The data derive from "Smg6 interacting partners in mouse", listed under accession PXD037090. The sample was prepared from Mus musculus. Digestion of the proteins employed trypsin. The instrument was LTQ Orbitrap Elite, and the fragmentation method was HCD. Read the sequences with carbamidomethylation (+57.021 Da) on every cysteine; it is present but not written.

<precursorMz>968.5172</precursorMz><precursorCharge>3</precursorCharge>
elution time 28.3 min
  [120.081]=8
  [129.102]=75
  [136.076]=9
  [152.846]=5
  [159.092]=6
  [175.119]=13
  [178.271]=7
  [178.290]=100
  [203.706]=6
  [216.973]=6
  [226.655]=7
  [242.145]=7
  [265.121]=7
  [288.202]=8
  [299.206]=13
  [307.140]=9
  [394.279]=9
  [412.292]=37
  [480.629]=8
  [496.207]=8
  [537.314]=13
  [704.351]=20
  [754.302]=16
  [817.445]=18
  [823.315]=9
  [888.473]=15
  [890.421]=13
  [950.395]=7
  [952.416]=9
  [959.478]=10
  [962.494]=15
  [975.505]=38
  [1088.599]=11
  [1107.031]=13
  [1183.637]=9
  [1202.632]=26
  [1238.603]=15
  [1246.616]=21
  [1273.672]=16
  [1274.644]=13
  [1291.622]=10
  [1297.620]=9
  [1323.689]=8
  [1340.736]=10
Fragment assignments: y1 (175.119) | y2 (288.202) | y6 (704.351) | y7 (817.445) | y8 (888.473) | y9 (975.505) | y10 (1088.599) | y11 (1202.632) | y12 (1273.672) | y24++ (1246.616) | b3 (299.206) | b4 (412.292) | b4-H2O (394.279) | p-H2O+++ (962.494)
Putative peptide: GLKIPGLEHASMEGPIANLSALGTEELR (high)
Calculated monoisotopic mass: 2902.5222 Da
Mass error: +2.6 ppm
Matched intensity: 37%
Cleavages seen: 11 of 27
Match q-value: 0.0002
Organism: Mus musculus
Observed mass: 2902.530 Da